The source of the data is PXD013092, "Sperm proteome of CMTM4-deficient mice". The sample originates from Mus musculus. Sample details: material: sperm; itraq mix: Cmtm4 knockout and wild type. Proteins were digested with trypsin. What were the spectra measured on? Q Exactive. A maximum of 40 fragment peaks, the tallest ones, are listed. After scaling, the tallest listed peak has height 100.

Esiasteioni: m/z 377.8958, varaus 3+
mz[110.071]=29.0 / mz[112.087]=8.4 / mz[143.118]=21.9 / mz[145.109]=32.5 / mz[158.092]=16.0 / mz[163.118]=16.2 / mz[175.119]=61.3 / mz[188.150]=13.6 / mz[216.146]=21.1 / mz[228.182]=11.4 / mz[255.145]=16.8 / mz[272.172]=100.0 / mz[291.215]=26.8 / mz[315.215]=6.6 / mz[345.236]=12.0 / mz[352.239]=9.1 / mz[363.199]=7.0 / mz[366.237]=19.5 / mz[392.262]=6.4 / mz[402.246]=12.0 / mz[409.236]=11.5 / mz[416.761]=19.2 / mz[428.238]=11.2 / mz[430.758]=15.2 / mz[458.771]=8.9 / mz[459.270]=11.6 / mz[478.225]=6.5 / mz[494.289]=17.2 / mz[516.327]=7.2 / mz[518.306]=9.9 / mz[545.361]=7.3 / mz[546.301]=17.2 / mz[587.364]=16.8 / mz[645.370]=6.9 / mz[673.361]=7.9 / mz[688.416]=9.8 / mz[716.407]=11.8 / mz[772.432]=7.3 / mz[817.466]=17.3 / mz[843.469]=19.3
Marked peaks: 175.119 [y1]; 272.172 [y2]; 817.466 [y6]; 409.236 [y6++]; 458.771 [y7++]; 216.146 [b1]; 315.215 [b2]; 402.246 [b3]; 459.270 [b4]; 366.237 [b5++]; 430.758 [b6++]; 158.092 [y1-NH3]; 255.145 [y2-NH3]; 188.150 [a1]; 516.327 [int(VSGK(itraq4))]; 546.301 [int(SGK(itraq4)E)]; 112.087 [imm R-NH3]; 145.109 [intact tag]
Best match: (itraq4)-AVSGK(itraq4)EPR (firm, 99%)
Modifications: an iTRAQ 4-plex tag on the N-terminus and an iTRAQ 4-plex tag on K5 | Molecular formula: C43[13C]6H86N14[15N]2O14 | Calculated mass: 1130.6651 Da | Bonds covered: 7 of 7 | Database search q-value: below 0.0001 | Source protein: 26S proteasome non-ATPase regulatory subunit 3 (Psmd3, P14685) | Organism: Mus musculus | Measured neutral mass: 1130.666 Da | Residues whose order the peaks leave open: none